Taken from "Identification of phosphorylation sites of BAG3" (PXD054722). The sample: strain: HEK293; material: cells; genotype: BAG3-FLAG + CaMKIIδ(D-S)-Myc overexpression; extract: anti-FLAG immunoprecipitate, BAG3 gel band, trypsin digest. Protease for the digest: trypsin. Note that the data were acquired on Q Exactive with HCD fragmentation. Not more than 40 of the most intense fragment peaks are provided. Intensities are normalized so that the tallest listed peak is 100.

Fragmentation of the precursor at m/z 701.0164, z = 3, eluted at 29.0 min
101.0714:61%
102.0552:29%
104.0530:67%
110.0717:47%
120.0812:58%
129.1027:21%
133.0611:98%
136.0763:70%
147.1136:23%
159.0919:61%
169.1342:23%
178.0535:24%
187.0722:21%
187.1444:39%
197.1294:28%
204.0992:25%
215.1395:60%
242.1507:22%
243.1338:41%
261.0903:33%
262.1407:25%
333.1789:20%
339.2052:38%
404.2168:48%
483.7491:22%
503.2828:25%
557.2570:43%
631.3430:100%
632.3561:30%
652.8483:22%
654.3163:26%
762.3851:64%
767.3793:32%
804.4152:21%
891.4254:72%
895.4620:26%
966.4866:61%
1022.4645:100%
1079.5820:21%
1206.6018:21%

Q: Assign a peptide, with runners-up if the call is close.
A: LEADQPLQAIMEMGAVAADK
Confidence in the match: confident

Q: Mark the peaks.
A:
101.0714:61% immonium Q
102.0552:29% immonium E
104.0530:67% immonium M
110.0717:47% n/a
120.0812:58% n/a
129.1027:21% y1-H2O
133.0611:98% n/a
136.0763:70% n/a
147.1136:23% y1
159.0919:61% n/a
169.1342:23% n/a
178.0535:24% n/a
187.0722:21% int(AD)
187.1444:39% n/a
197.1294:28% n/a
204.0992:25% n/a
215.1395:60% a2
242.1507:22% int(LQ)
243.1338:41% b2
261.0903:33% int(ME)
262.1407:25% y2
333.1789:20% y3
339.2052:38% int(QPL)
404.2168:48% y4
483.7491:22% n/a
503.2828:25% y5
557.2570:43% b5
631.3430:100% y7
632.3561:30% n/a
652.8483:22% n/a
654.3163:26% b6
762.3851:64% y8
767.3793:32% b7
804.4152:21% n/a
891.4254:72% y9
895.4620:26% b8
966.4866:61% b9
1022.4645:100% y10
1079.5820:21% b10
1206.6018:21% y12

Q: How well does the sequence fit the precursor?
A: The computed m/z is 701.0150; the error is therefore +2.0 ppm.